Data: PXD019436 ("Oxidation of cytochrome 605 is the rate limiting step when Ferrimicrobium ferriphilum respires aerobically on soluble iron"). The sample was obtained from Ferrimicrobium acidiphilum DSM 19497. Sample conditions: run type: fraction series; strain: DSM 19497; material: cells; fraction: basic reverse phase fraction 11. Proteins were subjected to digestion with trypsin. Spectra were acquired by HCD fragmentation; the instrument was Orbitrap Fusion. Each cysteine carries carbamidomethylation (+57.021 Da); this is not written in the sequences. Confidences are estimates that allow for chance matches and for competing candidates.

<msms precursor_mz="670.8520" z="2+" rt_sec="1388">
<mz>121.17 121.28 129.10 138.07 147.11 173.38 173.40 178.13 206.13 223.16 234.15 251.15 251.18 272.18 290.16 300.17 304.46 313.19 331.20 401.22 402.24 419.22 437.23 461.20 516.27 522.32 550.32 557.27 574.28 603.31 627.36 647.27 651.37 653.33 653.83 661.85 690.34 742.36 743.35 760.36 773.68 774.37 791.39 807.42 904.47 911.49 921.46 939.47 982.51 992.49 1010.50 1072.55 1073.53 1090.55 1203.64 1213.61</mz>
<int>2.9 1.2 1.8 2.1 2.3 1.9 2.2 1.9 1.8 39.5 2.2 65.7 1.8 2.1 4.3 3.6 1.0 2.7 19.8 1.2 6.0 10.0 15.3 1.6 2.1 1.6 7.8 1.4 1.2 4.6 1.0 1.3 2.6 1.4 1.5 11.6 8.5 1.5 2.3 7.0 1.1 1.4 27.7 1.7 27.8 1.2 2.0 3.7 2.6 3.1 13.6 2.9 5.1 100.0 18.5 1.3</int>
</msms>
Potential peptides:
  HLWITSSNAPSK (prob. 99%)
PTMs: none
Molecular formula: C60H93N17O18
Calculated mass: 1339.6884 Da
Cleavages seen: 11 of 11
Taxon: Ferrimicrobium acidiphilum
Order taken from the database: none
Peaks accounted for: 129.10 (y1-H2O), 147.11 (y1), 223.16 (a2), 234.15 (y2), 251.15 (b2), 272.18 (int(LW-CO)), 300.17 (int(LW)), 313.19 (y3-H2O), 331.20 (y3), 401.22 (int(WIT)), 402.24 (y4), 419.22 (b3-H2O), 437.23 (b3), 516.27 (y5), 550.32 (b4), 603.31 (y6), 651.37 (b5), 661.85 (p-H2O(2+)), 690.34 (y7), 774.37 (y8-NH3), 791.39 (y8), 807.42 (b7-H2O), 904.47 (y9), 921.46 (b8-H2O), 939.47 (b8), 982.51 (a9), 992.49 (b9-H2O), 1010.50 (b9), 1072.55 (y10-H2O), 1073.53 (y10-NH3), 1090.55 (y10), 1203.64 (y11)